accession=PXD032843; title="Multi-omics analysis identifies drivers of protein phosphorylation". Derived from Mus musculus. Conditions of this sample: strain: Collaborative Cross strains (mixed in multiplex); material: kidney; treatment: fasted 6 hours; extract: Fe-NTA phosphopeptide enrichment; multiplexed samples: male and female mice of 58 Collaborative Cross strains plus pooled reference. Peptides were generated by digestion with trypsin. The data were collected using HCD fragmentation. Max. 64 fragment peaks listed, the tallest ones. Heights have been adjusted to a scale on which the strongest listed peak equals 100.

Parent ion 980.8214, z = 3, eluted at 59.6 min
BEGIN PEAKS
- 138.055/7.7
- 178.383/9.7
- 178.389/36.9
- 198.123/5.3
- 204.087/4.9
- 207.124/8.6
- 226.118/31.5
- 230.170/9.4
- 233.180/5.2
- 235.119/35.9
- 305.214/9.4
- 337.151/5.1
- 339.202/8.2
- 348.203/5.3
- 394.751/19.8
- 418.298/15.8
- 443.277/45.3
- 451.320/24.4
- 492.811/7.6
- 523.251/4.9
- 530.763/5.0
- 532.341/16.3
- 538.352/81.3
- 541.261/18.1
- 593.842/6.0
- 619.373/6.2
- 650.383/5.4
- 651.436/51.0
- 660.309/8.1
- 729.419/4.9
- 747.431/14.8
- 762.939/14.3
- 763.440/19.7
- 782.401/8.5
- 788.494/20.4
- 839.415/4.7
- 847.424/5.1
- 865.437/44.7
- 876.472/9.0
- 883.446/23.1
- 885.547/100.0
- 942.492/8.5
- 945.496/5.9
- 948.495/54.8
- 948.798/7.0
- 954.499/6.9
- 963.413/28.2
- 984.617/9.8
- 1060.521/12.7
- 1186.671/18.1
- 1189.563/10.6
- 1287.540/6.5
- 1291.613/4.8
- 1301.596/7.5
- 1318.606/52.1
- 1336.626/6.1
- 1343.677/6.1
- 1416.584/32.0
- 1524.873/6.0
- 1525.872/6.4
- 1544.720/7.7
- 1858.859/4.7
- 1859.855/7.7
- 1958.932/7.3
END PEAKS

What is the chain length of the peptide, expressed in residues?
Length: 20 residues.

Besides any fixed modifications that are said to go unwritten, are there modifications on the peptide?
Yes - a TMTpro tag on the N-terminus, phosphorylation on S6 and a TMTpro tag on K20.

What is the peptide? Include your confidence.
(tmtpro)-LNSQES(ph)DEEPQISDVPHISK(tmtpro)
Est. probability: 0.99

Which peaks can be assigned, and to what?
m/z 885.547: y5
m/z 538.352: y2
m/z 1318.606: b9-H3PO4
m/z 651.436: y3
m/z 443.277: y5++
m/z 235.119: int(PH)
m/z 1416.584: b9
m/z 226.118: int(PQ)
m/z 451.320: y1
m/z 788.494: y4
m/z 394.751: y4++
m/z 763.440: y11++ iso1
m/z 541.261: int(PQISD)
m/z 1186.671: y8
m/z 532.341: b2
m/z 418.298: b1
m/z 747.431: b4
m/z 762.939: y11++
m/z 1060.521: b7-H3PO4
m/z 1189.563: b8-H3PO4
m/z 984.617: y6
m/z 305.214: tag ion
m/z 876.472: b5
m/z 207.124: int(PH-CO)
m/z 339.202: int(PQI)
m/z 1859.855: b14-H3PO4 iso1
m/z 492.811: y6++
m/z 1287.540: b8
m/z 1525.872: y11 iso1
m/z 619.373: b3
m/z 1524.873: y11
m/z 593.842: y8++
m/z 945.496: b6-H3PO4
m/z 650.383: y9++
m/z 198.123: int(PQ-CO)
m/z 348.203: int(PHI)
m/z 729.419: b4-H2O
m/z 1858.859: b14-H3PO4

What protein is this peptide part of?
Microtubule-actin cross-linking factor 1, isoforms 1/2/3/4 (Macf1, Q9QXZ0), residues 3080 to 3099.